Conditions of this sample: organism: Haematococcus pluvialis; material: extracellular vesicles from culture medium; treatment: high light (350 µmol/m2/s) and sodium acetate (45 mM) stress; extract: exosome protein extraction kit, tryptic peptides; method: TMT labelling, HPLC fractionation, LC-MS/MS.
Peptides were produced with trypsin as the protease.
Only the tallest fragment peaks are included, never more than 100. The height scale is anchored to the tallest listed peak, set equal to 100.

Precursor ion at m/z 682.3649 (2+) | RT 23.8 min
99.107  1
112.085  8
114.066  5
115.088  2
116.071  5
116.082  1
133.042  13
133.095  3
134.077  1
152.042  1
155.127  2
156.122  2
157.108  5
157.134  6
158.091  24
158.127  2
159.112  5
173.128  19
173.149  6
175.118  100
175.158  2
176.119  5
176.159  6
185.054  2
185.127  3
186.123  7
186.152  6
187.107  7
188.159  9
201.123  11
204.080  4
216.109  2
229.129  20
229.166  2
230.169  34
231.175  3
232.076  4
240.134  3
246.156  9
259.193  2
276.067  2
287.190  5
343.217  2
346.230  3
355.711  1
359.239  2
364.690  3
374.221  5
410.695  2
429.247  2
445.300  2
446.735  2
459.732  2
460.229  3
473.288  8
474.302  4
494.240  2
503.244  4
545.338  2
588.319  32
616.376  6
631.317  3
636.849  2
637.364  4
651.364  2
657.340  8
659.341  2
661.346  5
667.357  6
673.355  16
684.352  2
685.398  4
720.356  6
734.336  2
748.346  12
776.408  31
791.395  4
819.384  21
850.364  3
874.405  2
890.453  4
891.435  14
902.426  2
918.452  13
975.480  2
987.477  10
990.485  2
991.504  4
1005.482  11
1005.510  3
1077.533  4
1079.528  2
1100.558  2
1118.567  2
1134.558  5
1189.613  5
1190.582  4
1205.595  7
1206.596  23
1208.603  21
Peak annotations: 175.118 = y1+ | 246.156 = y2+ | 359.239 = y3+ | 545.338 = y5+ | 616.376 = y6+ | 776.408 = y7+ | 891.435 = y8+ | 1077.533 = y10+ | 287.190 = b1+ | 374.221 = b2+ | 473.288 = b3+ | 588.319 = b4+ | 748.346 = b5+ | 819.384 = b6+ | 918.452 = b7+ | 1005.482 = b8+ | 1118.567 = b9+ | 1189.613 = b10+ | 157.108 = y1-H2O+ | 158.091 = y1-NH3+ | 229.129 = y2-NH3+ | 429.247 = y4-NH3+ | 874.405 = y8-NH3+ | 987.477 = b8-H2O+ | 1100.558 = b9-H2O+ | 259.193 = a1+ | 346.230 = a2+ | 445.300 = a3+ | 720.356 = a5+ | 791.395 = a6+ | 890.453 = a7+ | 673.355 = parent-H2O++ | 157.134 = int(IA-CO) | 159.112 = int(SV-CO) | 173.128 = int(SI-CO) | 185.127 = int(IA) | 187.107 = int(SV) | 201.123 = int(SI) | 204.080 = int(C[Carbamidomethyl]A-CO) | 232.076 = int(C[Carbamidomethyl]A) | 112.085 = imm(R-NH3) | 133.042 = imm(C(cam)) | 230.169 = cleaved tag | 176.119 = y1+ 13C | 231.175 = cleaved tag 13C
Proposed sequence: [TMT6plex]-GSVDC[Carbamidomethyl]AVSIAR
Probability correct: 99%
Competing matches: none
Explained intensity: 70%
Bond coverage: 10 of 10
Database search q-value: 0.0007
Protein match: CCP430 protein (HaLaN_22784, A0A699ZPY4)
Observed mass: 1362.715 Da